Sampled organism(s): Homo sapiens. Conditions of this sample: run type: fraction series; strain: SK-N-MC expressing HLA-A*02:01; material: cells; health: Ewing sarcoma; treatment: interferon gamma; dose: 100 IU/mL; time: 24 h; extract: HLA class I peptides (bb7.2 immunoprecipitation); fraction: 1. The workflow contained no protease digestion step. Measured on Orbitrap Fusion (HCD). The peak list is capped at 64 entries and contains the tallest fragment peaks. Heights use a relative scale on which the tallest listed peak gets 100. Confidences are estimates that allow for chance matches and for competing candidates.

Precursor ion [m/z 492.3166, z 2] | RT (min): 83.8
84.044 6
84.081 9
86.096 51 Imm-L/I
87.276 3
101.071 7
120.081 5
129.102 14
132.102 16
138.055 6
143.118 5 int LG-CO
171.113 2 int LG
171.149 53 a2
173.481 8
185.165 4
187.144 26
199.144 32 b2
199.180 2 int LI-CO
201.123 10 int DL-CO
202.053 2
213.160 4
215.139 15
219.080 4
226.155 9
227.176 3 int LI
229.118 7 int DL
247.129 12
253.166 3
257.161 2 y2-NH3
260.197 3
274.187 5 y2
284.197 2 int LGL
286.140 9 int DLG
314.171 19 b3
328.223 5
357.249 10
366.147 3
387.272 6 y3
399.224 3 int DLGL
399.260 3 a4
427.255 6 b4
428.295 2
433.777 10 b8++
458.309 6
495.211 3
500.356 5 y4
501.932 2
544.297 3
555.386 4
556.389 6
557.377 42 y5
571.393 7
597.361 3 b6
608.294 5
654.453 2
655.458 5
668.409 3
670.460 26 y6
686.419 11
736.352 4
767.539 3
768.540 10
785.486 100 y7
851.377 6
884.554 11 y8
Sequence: VVDLGLIRV (0.99)
Monoisotopic mass: 982.6175 Da | Matched intensity: 62% | Backbone bonds with an ion: 8 of 8 | Measured neutral mass: 982.619 Da
Apparently also in the isolation window: TLLVVVPKL, 2+, precursor 491.34. Ions: y1 = 132.10, b2 = 215.14, y2 = 260.20, b3 = 328.22, y3 = 357.25, y5 = 555.39, y6 = 654.45, y7 = 767.54